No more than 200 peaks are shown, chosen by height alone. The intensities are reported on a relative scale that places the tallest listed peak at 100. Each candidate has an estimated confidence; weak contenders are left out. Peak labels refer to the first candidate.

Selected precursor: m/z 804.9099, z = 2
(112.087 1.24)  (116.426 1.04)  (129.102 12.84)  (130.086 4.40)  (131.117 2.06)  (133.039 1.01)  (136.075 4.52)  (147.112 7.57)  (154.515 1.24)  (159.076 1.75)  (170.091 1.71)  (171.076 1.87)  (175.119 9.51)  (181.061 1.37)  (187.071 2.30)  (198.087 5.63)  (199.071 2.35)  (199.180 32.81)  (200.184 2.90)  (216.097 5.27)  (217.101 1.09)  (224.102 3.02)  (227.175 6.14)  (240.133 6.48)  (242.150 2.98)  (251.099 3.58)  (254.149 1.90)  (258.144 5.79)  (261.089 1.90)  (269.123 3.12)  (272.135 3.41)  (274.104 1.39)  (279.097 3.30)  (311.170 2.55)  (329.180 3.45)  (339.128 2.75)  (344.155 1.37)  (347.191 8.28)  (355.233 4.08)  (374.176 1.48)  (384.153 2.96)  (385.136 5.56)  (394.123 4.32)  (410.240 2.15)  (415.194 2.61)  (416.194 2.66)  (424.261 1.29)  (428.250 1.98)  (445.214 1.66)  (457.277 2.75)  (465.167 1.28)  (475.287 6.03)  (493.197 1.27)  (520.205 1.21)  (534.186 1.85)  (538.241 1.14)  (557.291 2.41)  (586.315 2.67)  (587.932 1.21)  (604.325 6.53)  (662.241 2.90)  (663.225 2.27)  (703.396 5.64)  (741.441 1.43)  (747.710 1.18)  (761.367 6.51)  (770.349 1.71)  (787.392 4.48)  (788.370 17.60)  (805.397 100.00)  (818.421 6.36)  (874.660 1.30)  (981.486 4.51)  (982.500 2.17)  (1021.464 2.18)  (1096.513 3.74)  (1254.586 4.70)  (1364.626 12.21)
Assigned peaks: 129.10 -> y1-H2O, 130.09 -> y1-NH3, 136.08 -> imm. Y, 147.11 -> y1, 159.08 -> int. SA, 187.07 -> int. AD, 198.09 -> int. QS-H2O, 199.18 -> a2, 200.18 -> a2 M+1, 216.10 -> int. QS, 217.10 -> int. QS M+1, 227.18 -> b2, 242.15 -> int. IQ, 258.14 -> y2-H2O, 274.10 -> int. SAD, 279.10 -> int. DY, 329.18 -> y3-H2O, 347.19 -> y3, 355.23 -> b3, 394.12 -> int. DYD, 428.25 -> int. VEKA, 457.28 -> y4-H2O, 475.29 -> y4, 586.32 -> y5-H2O, 604.33 -> y5, 703.40 -> y6, 818.42 -> y7, 981.49 -> y8, 1096.51 -> y9, 1254.59 -> y11, 1364.63 -> y12-H2O
Best match: LIQSADYDVEKAEK
Match probability: 99%
Intensity explained: 44%
Bonds covered: 10 of 13
From protein: ATP-dependent Clp protease ATP-binding subunit ClpX (clpX, A0A0B6AP09)
Species: Priestia megaterium

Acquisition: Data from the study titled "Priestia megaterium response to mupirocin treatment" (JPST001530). The origin of the sample is Priestia megaterium NBRC 15308 = ATCC 14581. Conditions of this sample: strain: NBRC 15308 (ATCC 14581). Proteolysis was carried out with trypsin. Mass spectrometer used: Q Exactive.